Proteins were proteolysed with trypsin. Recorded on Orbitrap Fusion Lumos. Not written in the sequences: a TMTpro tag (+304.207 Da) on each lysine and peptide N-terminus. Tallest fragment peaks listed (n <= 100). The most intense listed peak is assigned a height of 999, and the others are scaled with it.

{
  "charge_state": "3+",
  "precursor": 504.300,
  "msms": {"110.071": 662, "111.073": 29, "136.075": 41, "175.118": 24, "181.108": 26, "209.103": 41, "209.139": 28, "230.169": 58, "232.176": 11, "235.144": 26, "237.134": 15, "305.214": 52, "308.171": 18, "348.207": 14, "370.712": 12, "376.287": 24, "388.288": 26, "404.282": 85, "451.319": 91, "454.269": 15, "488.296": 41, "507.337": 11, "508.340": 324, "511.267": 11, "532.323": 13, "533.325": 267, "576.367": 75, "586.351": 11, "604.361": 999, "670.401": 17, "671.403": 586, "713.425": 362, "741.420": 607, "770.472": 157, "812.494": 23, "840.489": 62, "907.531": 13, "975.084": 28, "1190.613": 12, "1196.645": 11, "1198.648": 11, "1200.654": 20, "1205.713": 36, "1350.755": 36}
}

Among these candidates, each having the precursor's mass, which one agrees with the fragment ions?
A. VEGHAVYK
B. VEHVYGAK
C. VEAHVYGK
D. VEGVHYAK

Option C. Matched b and y ion counts: 3 for A, 3 for B, 11 for C and 3 for D.

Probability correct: 99%
Fragment ions: 604.36 b3 | 110.07 Imm-H | 741.42 b4 | 671.40 y3 | 713.43 a4 | 508.34 y2 | 533.33 b2 | 770.47 y4 | 451.32 y1 | 404.28 b1 | 576.37 a3 | 840.49 b5 | 305.21 tag ion | 209.10 int(AH) | 136.08 Imm-Y | 111.07 Imm-H 13C | 209.14 int(HV-CO) | 181.11 int(AH-CO) | 376.29 a1 | 812.49 a5 | 308.17 int(AHV) | 454.27 y5++ | 237.13 int(HV) | 907.53 y5 | 586.35 b3-H2O